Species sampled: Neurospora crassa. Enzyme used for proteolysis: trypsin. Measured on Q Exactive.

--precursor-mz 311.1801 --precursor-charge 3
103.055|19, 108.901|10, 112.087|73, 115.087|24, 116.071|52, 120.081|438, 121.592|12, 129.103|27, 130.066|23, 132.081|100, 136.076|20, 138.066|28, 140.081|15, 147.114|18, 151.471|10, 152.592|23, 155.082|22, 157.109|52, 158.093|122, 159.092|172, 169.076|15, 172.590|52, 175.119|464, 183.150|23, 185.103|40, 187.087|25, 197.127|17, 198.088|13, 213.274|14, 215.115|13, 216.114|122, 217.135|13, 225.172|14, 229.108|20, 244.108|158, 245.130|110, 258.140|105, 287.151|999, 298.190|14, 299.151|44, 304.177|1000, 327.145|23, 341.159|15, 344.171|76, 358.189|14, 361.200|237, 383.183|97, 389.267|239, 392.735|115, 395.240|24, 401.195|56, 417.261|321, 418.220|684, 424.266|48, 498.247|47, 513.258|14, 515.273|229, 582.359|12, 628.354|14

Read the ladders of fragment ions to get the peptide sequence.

The 3+ precursor at m/z 311.1801 corresponds to a neutral mass of 930.518 Da.

Here is the y series, read from the C-terminus and starting from water plus a proton (19.018):
y1 175.119: +156.101 = R
y2 361.200: +186.081 = W
y3 418.220: +57.020 = G
y4 515.273: +97.053 = P
y5 628.354: +113.081 = L/I
MH+ - last y ion: 303.17 = a mass that would fit F + R

b series, reading in from the N-terminus, initial value a proton (1.007):
b2 304.177: +303.170 = a mass that would fit F + R
b3 417.261: +113.084 = L/I

Sequence with mass gaps: [303.170 Da]LPGWR. I and L are not distinguished.

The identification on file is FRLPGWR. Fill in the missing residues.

The gap of 303.170 is FR, calculated 303.170.
Its calculated mass is 930.519 Da, and the precursor gives 930.518.

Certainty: 99%
Matched peaks:
  175.12 y1
  361.20 y2
  418.22 y3
  515.27 y4
  258.14 y4++
  628.35 y5
  392.74 y6++
  304.18 b2
  152.59 b2++
  417.26 b3
  157.11 y1-H2O
  158.09 y1-NH3
  344.17 y2-NH3
  172.59 y2-NH3++
  401.20 y3-NH3
  498.25 y4-NH3
  287.15 b2-NH3
  389.27 a3
  155.08 int PG
  216.11 int GW-CO
  244.11 int GW
  341.16 int PGW
  424.27 int RLPG
  112.09 R-NH3 immonium
  120.08 F immonium
  159.09 W immonium